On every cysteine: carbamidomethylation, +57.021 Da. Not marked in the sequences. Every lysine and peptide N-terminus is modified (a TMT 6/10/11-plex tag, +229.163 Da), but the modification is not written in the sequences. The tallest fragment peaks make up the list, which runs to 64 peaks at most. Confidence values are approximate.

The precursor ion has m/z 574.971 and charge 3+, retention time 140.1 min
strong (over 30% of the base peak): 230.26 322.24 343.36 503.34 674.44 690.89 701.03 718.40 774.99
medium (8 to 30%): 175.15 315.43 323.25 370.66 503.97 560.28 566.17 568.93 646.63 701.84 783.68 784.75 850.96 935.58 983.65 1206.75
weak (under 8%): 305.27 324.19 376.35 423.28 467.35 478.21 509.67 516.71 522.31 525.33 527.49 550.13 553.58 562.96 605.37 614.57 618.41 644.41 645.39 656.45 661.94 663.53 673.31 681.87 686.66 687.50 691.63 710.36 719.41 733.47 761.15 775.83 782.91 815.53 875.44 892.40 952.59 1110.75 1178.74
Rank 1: IPSFPPDLGFPER with a sodium ion in place of a proton (+21.982 Da) (unlocalised), very likely
Source protein: NADH dehydrogenase [ubiquinone] 1 beta subcomplex subunit 7 (Ndufb7, Q9CR61)
Protein positions: 22-34
Taxon: Mus musculus
Identified fragments: y(1) at 175.15 | y(5) at 605.37 | y(6) at 718.40 | y(8) at 952.59 | y(9)^2+ at 525.33 | y(12)^2+ at 690.89 | b(1) at 343.36 | b(3) at 527.49 | b(4) at 674.44 | b(7)^2+ at 503.34 | b(8)^2+ at 560.28 | b(10)^2+ at 661.94 | b(11)^2+ at 710.36 | b(12)^2+ at 774.99 | b(4)-H2O at 656.45 | a(1) at 315.43 | prec-H2O^3+ at 568.93 | y(6) M+1 at 719.41

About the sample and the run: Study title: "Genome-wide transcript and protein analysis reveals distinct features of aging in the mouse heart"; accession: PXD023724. The sample analysed here came from Mus musculus. Recorded for this sample: strain: Diversity Outbred; material: heart; mixed in run: 10 mice of ages 6, 12 and 18 months, both sexes. Digestion: trypsin. The measurements used Orbitrap Fusion as the mass spectrometer and CID for fragmentation. Low-resolution MS/MS; allow 0.5 m/z on fragment masses.